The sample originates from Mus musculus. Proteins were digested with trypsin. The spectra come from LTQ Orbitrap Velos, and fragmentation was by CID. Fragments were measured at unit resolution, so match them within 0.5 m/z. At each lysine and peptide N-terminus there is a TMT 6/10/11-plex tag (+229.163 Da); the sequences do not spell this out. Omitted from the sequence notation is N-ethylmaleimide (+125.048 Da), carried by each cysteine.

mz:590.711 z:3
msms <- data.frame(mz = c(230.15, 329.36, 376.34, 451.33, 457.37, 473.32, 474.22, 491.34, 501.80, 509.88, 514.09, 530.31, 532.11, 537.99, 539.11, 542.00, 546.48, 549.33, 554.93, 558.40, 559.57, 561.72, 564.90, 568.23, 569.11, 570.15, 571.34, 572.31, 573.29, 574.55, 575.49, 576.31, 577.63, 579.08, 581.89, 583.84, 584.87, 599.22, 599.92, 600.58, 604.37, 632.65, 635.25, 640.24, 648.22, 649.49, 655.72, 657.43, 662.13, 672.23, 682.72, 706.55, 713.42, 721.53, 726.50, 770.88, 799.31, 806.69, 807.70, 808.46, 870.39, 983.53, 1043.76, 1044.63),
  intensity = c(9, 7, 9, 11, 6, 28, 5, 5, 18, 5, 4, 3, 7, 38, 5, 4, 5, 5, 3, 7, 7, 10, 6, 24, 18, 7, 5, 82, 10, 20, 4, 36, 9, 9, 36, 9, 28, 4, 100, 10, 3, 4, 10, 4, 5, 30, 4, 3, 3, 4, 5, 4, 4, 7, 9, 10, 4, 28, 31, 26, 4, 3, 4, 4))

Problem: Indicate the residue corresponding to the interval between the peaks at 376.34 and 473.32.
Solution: The residue mass of proline (P) is 97.05, which matches the gap of 96.98.

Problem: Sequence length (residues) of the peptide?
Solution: Length: 10 residues.

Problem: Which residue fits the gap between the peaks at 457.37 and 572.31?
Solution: Between the peaks lies a gap of 114.94, matching aspartate (D), for which the residue mass is 115.03.

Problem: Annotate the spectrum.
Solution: 376.34 = y1 +K, 473.32 = y2 +P, 451.33 = y4(2+) +AK, 501.80 = y5(2+) +T, 599.92 = y7(2+) +PV, 657.43 = y8(2+) +D, 721.53 = y9(2+) +Q, 329.36 = b1 +V, 457.37 = b2 +Q, 572.31 = b3 +D, 649.49 = b8(2+), 584.87 = p-H2O(3+), 474.22 = y2+i, 573.29 = b3+i

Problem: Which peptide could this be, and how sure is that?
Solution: VQDPVTAKPK
Reliability: firm

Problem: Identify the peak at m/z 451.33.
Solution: The signal at m/z 451.33 is annotated y4(2+): the last 4 residues (AKPK), charge 2+.

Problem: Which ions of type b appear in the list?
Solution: b1, b2, b3 and b8.

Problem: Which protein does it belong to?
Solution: Bifunctional methylenetetrahydrofolate dehydrogenase/cyclohydrolase, mitochondrial (Mthfd2, P18155), residues 279 to 288.